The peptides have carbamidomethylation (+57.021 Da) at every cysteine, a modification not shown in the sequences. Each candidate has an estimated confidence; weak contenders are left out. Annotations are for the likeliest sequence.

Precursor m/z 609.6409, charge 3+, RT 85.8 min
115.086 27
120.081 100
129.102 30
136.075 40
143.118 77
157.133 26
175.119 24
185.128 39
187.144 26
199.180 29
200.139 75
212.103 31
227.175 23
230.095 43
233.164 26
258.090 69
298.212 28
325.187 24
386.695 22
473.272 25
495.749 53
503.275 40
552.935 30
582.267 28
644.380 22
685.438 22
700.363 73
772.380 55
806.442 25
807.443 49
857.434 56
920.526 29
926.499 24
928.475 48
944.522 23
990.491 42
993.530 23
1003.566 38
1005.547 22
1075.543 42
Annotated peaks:
175.12 → y(1)
857.43 → y(8)
928.48 → y(9)
1075.54 → y(10)
700.36 → y(13) 2+
143.12 → a(2)
325.19 → int(PNI)
582.27 → int(PCPNI)
120.08 → Imm-F
Leading candidate: GLPCPNIFAGGLNFHGR [strong]
Monoisotopic mass: 1825.9046 Da
Bonds covered: 5 of 16
Order not fixed by the main ion series: G1-C4, P5-I7, G10-G16

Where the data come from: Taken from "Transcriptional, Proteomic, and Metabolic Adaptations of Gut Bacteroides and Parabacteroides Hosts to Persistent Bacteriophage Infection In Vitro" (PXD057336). Peptides were generated by digestion with trypsin. The mass spectrometer used was Orbitrap Exploris 480, with HCD as the fragmentation method.